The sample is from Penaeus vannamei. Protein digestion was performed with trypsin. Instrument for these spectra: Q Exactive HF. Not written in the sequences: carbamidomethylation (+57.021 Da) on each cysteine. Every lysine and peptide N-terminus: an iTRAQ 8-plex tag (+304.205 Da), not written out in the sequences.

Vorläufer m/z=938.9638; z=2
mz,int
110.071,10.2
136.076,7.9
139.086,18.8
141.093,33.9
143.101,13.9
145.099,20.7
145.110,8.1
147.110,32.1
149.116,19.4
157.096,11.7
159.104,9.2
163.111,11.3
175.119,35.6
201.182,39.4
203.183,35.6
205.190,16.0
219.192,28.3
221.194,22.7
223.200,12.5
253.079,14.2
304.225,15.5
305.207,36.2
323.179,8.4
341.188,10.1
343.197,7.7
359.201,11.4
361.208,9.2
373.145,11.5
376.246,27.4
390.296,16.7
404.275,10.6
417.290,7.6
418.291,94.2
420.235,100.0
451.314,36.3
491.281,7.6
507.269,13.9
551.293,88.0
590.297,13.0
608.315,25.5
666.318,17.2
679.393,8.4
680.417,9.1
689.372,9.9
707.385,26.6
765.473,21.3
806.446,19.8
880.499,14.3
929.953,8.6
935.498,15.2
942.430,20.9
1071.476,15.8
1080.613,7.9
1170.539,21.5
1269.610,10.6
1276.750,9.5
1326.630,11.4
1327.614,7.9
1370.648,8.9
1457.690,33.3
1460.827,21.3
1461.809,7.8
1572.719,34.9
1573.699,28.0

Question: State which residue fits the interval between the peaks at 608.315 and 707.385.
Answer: The difference is 99.070, which corresponds to valine (V), residue mass 99.068.

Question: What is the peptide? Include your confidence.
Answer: {"DSTVVEFEDFQTR": "99%"}

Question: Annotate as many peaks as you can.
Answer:
175.119,y1
551.293,y4
666.318,y5
942.430,y7
1071.476,y8
1170.539,y9
1269.610,y10
1370.648,y11
1457.690,y12
420.235,b1
507.269,b2
608.315,b3
707.385,b4
806.446,b5
935.498,b6
1326.630,b9
590.297,b3-H2O
689.372,b4-H2O
679.393,a4
929.953,prec-H2O++

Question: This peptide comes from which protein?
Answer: Uncharacterized protein (C7M84_002113, A0A423TRS7), residues 349 to 361.

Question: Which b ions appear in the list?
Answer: b1, b2, b3, b4, b5, b6 and b9.

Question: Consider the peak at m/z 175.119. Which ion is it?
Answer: m/z 175.119 is labelled y1, which refers to the last residue (R), charge 1+.